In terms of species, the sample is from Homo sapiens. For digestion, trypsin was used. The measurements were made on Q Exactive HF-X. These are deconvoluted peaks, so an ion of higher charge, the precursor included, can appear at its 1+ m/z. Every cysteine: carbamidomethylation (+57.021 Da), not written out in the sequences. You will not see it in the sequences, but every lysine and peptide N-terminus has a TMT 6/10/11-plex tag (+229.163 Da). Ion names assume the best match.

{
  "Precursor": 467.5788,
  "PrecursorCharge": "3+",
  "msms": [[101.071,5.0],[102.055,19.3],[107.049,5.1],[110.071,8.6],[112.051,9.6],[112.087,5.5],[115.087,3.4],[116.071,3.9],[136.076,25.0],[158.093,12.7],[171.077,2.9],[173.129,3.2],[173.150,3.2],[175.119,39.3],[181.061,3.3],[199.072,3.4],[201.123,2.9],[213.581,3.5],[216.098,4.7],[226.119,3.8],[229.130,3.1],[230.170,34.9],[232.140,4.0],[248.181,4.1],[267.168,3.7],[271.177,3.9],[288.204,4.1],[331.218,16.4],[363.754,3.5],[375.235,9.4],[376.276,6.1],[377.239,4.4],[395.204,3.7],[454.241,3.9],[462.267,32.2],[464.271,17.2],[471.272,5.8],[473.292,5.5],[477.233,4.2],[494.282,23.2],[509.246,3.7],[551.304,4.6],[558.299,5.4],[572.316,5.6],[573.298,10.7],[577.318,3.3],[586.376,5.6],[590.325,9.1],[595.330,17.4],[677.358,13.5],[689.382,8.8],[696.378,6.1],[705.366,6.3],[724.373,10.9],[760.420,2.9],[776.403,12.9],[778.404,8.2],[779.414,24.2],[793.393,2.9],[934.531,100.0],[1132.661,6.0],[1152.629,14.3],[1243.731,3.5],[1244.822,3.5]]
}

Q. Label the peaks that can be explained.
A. 175.119 y1 +R, 288.204 y2 +L, 375.235 y3 +S, 462.267 y4 +S, 590.325 y5 +Q, 677.358 y6 +S, 331.218 b1 +T, 494.282 b2 +Y, 595.330 b3 +T, 724.373 b4 +E, 158.093 y1-NH3, 271.177 y2-NH3, 572.316 y5-H2O, 573.298 y5-NH3, 577.318 b3-H2O, 793.393 b5-H2O, 696.378 a4, 101.071 imm Q, 102.055 imm E, 112.087 imm R-NH3, 136.076 imm Y, 230.170 whole tag

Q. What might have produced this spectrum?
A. TYTESQSSLR
Assignment confidence: 99%

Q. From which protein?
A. PDZ and LIM domain protein 2 (PDLIM2, Q96JY6), residues 110 to 119.

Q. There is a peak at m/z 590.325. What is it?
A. Ion: y5. m/z: 590.325. Corresponds to the last 5 residues (QSSLR), charge 1+.

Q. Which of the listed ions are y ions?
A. y1, y2, y3, y4, y5 and y6.

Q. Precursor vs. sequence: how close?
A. m/z calculated: 467.5788. Resulting error: 0.0 ppm.